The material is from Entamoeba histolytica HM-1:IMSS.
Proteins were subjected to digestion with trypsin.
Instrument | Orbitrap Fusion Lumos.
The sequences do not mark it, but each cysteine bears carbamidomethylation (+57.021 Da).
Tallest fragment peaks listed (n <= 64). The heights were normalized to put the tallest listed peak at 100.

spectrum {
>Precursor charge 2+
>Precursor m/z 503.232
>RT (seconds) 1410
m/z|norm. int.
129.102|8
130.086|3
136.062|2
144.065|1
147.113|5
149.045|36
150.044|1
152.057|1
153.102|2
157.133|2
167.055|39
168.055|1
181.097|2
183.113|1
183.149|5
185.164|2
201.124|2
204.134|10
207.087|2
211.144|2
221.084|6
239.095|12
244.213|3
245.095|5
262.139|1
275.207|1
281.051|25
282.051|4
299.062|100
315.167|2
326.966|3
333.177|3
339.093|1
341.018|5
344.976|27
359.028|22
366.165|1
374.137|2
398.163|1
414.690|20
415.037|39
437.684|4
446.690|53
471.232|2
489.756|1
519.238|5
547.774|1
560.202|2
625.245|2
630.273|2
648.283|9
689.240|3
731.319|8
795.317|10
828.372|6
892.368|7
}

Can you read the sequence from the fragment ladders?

The neutral mass is 1004.449 Da for the 2+ precursor at m/z 503.232.

From a start of water plus a proton (19.018), the y ions read from the C-terminal end:
y1 147.113: +128.095 = K
y2 204.134: +57.021 = G
y3 333.177: +129.043 = E
y? 519.238: +186.061 = a gap (could be W, or A + D, or E + G, in either order)
y? 648.283: +129.045 = E
y? 795.317: +147.034 = M(+15.99)
y? 892.368: +97.051 = P
MH+ minus the last y ion: 113.09 = L/I

Result: LPM[+15.9949]E{186.061}EGK, incomplete where a mass is shown. Any L could be I.

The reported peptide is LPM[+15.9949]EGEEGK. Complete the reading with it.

186.061 = GE (calculated 186.064)
Its calculated mass is 1004.448 Da, and the precursor gives 1004.449.

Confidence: high
Labelled peaks:
129.102: y1-H2O
130.086: y1-NH3
147.113: y1
183.149: a2
204.134: y2
211.144: b2
315.167: y3-H2O
333.177: y3
366.165: y7-CH4SO²⁺
374.137: int(PM[+15.9949]E)
398.163: y7²⁺
414.690: y8-CH4SO²⁺
437.684: y8-H2O²⁺
446.690: y8²⁺
471.232: p-CH4SO²⁺
519.238: y5
560.202: int(PM[+15.9949]EGE)
630.273: y6-H2O
648.283: y6
689.240: int(PM[+15.9949]EGEE)
731.319: y7-CH4SO
795.317: y7
828.372: y8-CH4SO
892.368: y8